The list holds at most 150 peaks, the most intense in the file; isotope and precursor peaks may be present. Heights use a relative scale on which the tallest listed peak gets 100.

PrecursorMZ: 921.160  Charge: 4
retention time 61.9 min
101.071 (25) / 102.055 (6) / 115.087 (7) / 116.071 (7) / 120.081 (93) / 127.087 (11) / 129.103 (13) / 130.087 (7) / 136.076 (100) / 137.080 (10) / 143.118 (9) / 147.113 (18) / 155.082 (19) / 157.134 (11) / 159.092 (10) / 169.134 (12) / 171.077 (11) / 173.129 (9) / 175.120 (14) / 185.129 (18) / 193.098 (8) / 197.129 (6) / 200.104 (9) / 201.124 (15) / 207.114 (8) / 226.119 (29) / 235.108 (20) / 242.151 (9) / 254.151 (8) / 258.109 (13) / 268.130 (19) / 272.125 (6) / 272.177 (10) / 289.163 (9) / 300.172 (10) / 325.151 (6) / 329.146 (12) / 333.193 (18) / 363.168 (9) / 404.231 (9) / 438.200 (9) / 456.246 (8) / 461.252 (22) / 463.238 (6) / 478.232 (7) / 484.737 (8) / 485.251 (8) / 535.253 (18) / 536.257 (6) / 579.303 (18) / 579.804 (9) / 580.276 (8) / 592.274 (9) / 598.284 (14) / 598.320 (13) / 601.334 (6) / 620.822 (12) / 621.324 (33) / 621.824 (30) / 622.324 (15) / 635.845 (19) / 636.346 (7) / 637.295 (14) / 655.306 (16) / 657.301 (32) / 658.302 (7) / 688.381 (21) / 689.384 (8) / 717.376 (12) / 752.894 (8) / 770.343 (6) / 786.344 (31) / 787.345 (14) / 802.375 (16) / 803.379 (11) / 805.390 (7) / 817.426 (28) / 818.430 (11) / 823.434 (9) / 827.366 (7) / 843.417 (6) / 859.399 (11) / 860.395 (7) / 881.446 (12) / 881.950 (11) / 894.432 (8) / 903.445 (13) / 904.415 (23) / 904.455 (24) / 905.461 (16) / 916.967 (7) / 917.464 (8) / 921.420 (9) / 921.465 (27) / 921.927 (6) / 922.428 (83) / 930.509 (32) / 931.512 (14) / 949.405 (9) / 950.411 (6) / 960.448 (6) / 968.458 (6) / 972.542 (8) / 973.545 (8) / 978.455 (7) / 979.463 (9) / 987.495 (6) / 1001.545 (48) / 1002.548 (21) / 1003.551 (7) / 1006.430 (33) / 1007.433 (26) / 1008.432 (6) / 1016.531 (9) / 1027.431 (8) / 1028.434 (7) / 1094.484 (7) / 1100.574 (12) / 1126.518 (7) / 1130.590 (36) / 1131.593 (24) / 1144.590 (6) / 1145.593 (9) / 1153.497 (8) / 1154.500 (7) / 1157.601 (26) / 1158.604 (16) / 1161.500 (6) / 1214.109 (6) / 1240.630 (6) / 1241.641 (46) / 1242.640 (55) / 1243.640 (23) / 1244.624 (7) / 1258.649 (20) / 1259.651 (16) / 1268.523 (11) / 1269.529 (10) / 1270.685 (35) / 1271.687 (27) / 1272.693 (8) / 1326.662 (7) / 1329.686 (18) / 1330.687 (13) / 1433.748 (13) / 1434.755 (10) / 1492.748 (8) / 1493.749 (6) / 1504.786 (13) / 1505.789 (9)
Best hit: GSQGSQGPAGPP[Oxidation]GP[Oxidation]P[Oxidation]GPPGP[Oxidation]PGPSGGGYDFGYEGDFYR - less likely; GSQGSQGPAGP[Oxidation]PGP[Oxidation]P[Oxidation]GPPGPP[Oxidation]GPSGGGYDFGYEGDFYR - less likely; GSQGSQGPAGP[Oxidation]PGPP[Oxidation]GPP[Oxidation]GP[Oxidation]PGPSGGGYDFGYEGDFYR - less likely
Positional isomers that this scan does not fully resolve.
What each peak is for the first candidate:
175.120: y1
485.251: y3
657.301: y5
786.344: y6
949.405: y7
1006.430: y8
1153.497: y9
1268.523: y10
1027.431: y19++
770.343: b9
827.366: b10
1094.484: b13
226.119: int. GPA
268.130: int. GPP[Oxidation]
325.151: int. GPP[Oxidation]G
478.232: int. P[Oxidation]P[Oxidation]GPP
535.253: int. P[Oxidation]P[Oxidation]GPPG
101.071: imm Q
102.055: imm E
120.081: imm F
136.076: imm Y
137.080: imm Y M+1
536.257: int. P[Oxidation]P[Oxidation]GPPG M+1
658.302: y5 M+1
787.345: y6 M+1
950.411: y7 M+1
1007.433: y8 M+1
1008.432: y8 M+2
1154.500: y9 M+1
1269.529: y10 M+1

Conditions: Modern bone powder (20 mg) incubated in 50 mM ammonium bicarbonate at 65 °C, BCA-quantified, 20 µg digested overnight with trypsin, C18 StageTip cleanup; nanoLC C18 15 cm column, 77-min gradient, Orbitrap DDA. Sample details: organism: Panthera tigris; material: bone; setting: modern museum specimen; extract: ammonium bicarbonate extraction, trypsin digestion. Digested with trypsin. Mass spectrometer: Orbitrap Exploris 480. Fragmentation method: HCD.